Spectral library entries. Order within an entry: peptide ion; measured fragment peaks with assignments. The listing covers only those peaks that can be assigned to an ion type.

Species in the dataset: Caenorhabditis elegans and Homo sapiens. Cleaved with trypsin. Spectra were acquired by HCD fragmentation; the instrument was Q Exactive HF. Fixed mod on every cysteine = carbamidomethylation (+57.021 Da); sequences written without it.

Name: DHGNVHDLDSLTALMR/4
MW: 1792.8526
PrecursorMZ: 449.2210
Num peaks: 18
158.093 17 y1-NH3
175.119 85 y1
201.123 24 internal-SL
225.098 22 a2
229.118 15 internal-DL
253.093 76 b2
289.133 26 y2-NH3
306.159 57 y2
330.646 25 b6^2+
388.159 77 b7^2+
419.244 100 y3
444.701 29 b8^2+
490.281 81 y4
502.215 69 b9^2+
523.226 35 b5
536.726 45 b10-H2O^2+
545.731 39 b10^2+
591.328 54 y5
Match confidence: very high